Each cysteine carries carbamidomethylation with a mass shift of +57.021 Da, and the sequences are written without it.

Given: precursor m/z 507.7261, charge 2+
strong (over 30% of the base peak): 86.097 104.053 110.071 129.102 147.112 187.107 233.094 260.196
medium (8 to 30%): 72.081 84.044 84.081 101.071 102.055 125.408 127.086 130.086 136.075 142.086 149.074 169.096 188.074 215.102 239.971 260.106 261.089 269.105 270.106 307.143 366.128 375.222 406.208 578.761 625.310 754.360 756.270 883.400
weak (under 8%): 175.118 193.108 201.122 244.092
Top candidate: MEESYDLK (confidence 0.99)
Elemental formula: C43H67N9O17S
Theoretical neutral mass: 1013.4376 Da
Bond coverage: 6 of 7
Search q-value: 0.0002
Assigned peaks: 84.044 imm(E-H2O) | 84.081 imm(K-NH3) | 86.097 imm(L/I) | 102.055 imm(E) | 104.053 imm(M) | 129.102 y1-H2O | 130.086 y1-NH3 | 136.075 imm(Y) | 147.112 y1 | 233.094 a2 | 260.196 y2 | 261.089 b2 | 366.128 internal SYD | 375.222 y3 | 625.310 y5 | 754.360 y6 | 883.400 y7

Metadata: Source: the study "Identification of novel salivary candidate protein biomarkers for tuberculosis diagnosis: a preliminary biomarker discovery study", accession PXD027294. Species: Homo sapiens. Sample details: material: saliva. Digestion of the proteins employed trypsin. MS instrument: Q Exactive | fragmentation: HCD.